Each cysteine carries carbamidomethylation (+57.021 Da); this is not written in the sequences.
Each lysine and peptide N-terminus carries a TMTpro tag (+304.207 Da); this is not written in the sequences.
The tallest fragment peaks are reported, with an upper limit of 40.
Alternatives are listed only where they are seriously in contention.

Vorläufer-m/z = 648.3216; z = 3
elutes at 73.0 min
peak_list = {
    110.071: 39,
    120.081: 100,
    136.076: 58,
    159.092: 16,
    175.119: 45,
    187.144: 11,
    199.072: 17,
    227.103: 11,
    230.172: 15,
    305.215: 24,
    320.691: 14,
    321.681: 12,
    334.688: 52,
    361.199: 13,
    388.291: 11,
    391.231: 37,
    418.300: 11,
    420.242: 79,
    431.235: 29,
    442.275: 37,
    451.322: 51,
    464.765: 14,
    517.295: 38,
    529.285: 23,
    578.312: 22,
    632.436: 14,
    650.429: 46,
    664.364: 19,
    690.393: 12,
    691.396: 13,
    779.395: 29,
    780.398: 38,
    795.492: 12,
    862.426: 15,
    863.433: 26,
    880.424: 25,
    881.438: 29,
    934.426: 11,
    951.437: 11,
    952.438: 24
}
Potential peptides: {"DPFDTLATMTDQQR": "confident"}
Modifications: only the fixed ones
Elemental formula: C76[13C]7H132N20[15N]2O29S
Theoretical neutral mass: 1941.9427 Da
Explained intensity: 34%
Cleavages seen: 6 of 13
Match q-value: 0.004
Protein: Zinc finger RNA-binding protein (ZFR, Q96KR1)
Ions assigned: 175.119 y1, 431.235 y3, 420.242 b1, 517.295 b2, 664.364 b3, 779.395 b4, 862.426 b5-H2O, 120.081 Imm-F, 305.215 cleaved tag

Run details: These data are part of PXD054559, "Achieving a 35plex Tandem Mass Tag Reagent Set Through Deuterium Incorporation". Origin (species): Homo sapiens. The sample: material: cells. Digestion: trypsin. Fragmentation = HCD.